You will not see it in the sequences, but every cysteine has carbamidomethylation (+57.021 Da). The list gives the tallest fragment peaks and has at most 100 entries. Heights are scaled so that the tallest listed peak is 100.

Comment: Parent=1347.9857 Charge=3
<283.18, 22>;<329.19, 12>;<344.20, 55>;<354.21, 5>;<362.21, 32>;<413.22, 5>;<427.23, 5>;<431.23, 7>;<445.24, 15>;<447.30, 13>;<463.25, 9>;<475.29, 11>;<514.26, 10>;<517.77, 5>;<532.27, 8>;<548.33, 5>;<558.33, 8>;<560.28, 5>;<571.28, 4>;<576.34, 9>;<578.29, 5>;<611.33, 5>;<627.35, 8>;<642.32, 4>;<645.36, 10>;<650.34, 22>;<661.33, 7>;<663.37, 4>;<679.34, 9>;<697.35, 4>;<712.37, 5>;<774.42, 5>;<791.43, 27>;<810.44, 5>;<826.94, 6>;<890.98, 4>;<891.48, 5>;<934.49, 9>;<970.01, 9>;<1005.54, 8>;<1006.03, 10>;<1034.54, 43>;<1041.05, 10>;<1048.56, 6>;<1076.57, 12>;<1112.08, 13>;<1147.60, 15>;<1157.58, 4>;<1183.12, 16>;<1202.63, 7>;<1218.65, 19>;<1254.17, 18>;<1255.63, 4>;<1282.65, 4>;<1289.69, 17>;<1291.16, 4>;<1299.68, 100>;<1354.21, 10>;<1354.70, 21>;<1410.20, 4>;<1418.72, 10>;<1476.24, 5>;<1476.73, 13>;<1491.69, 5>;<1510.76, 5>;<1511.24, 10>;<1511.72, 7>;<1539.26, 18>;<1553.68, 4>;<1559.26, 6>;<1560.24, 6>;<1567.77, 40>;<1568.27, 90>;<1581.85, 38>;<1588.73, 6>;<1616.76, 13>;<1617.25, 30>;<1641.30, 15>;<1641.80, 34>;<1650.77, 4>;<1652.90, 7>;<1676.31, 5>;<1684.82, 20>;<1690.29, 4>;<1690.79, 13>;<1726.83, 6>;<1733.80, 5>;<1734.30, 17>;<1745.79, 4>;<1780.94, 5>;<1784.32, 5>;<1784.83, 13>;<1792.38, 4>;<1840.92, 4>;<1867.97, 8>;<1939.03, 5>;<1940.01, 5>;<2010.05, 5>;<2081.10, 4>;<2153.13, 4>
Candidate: ITFITSFGGS[Phospho]DEEAAAAAAAAAASGAAPGKPPAPPQTGGPAPGR
Match probability: 0.99
Could also be: n/a
Formula: C173H270N49O61P; Precursor mass error: +2.1 ppm; Share of listed intensity explained: 86%; Protein: CLK4-associating serine/arginine rich protein (Clasrp, Q8CFC7); Location: 326-369; Precursor neutral mass: 4040.935 Da
Peak identities: 329.19 -> y(3); 611.33 -> y(7); 712.37 -> y(8); 1034.54 -> y(11); 517.77 -> y(11)(2+); 1202.63 -> y(13); 1299.68 -> y(14); 650.34 -> y(14)(2+); 1581.85 -> y(17); 791.43 -> y(17)(2+); 1652.90 -> y(18); 826.94 -> y(18)(2+); 1780.94 -> y(20); 890.98 -> y(20)(2+); 1867.97 -> y(21); 934.49 -> y(21)(2+); 1939.03 -> y(22); 970.01 -> y(22)(2+); 2010.05 -> y(23); 1005.54 -> y(23)(2+); 2081.10 -> y(24); 1041.05 -> y(24)(2+); 1076.57 -> y(25)(2+); 1112.08 -> y(26)(2+); 1147.60 -> y(27)(2+); 1183.12 -> y(28)(2+); 1218.65 -> y(29)(2+); 1254.17 -> y(30)(2+); 1289.69 -> y(31)(2+); 1354.21 -> y(32)(2+); 1418.72 -> y(33)(2+); 1476.24 -> y(34)(2+); 1616.76 -> y(37)(2+); 1690.29 -> y(38)(2+); 1733.80 -> y(39)(2+); 1784.32 -> y(40)(2+); 362.21 -> b(3); 475.29 -> b(4); 576.34 -> b(5); 663.37 -> b(6); 810.44 -> b(7); 1282.65 -> y(14)-NH3; 1410.20 -> y(33)-NH3(2+); 1510.76 -> y(35)-H3PO4(2+); 1539.26 -> y(36)-H3PO4(2+); 1567.77 -> y(37)-H3PO4(2+); 1641.30 -> y(38)-H3PO4(2+); 1684.82 -> y(39)-H3PO4(2+); 344.20 -> b(3)-H2O; 558.33 -> b(5)-H2O; 645.36 -> b(6)-H2O; 1650.77 -> b(17)-H3PO4; 447.30 -> a(4); 283.18 -> int PGK; 354.21 -> int APGK; 463.25 -> int TFIT; 548.33 -> int PGKPPA; 891.48 -> y(20)(2+) M+1; 1006.03 -> y(23)(2+) M+1; 1354.70 -> y(32)(2+) M+1; 1476.73 -> y(34)(2+) M+1; 1511.24 -> y(35)-H3PO4(2+) M+1; 1568.27 -> y(37)-H3PO4(2+) M+1; 1617.25 -> y(37)(2+) M+1; 1641.80 -> y(38)-H3PO4(2+) M+1; 1690.79 -> y(38)(2+) M+1; 1734.30 -> y(39)(2+) M+1; 1784.83 -> y(40)(2+) M+1; 1940.01 -> y(22) M+1

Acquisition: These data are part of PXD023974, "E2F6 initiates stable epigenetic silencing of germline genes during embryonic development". Origin (species): Mus musculus. Conditions of this sample: strain: E14TG2a embryonic stem cells; material: nuclear extract; genotype: control (no tagged E2F6); treatment: anti-HA immunoprecipitation. Instrument | Q Exactive Plus.